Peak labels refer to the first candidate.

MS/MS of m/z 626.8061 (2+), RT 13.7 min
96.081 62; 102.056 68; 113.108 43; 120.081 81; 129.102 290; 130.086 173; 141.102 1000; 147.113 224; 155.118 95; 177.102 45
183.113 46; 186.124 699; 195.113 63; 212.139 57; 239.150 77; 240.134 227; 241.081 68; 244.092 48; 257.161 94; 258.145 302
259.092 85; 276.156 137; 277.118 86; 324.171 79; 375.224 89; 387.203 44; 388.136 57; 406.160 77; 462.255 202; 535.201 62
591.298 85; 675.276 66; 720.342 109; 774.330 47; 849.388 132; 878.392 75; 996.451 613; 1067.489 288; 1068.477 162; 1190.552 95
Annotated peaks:
ion	m/z
y1 +K	147.11
y2 +E	276.16
y3 +V	375.22
y4 +S	462.26
y5 +E	591.30
y6 +E	720.34
y7 +E	849.39
y8 +F	996.45
y9 +A	1067.49
b1 +[+57.0215]-K	186.12
b2 +A	257.16
b7	878.39
y1-H2O	129.10
y1-NH3	130.09
y2-H2O	258.15
b2-H2O	239.15
b2-NH3	240.13
b3-NH3	387.20
b6-NH3	774.33
int EE-H2O	241.08
int EE	259.09
int FE	277.12
int EEE	388.14
int FEE	406.16
int FEEE	535.20
immonium E	102.06
immonium F	120.08
Call: [+57.0215]-KAFEEESVEK
Assignment confidence: 0.90
Intensity explained: 71%; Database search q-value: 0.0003; Taxon: Mus musculus; Neutral mass: 1251.598 Da

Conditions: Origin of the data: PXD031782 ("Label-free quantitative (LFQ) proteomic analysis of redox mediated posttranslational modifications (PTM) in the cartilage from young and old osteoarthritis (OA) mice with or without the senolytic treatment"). The sample under study is from Mus musculus. Recorded for this sample: strain: C57BL/6; material: knee joint cartilage; health: osteoarthritis (anterior cruciate ligament transection). Enzymatic digestion was performed using trypsin. Measurements were performed with Q Exactive HF as the instrument.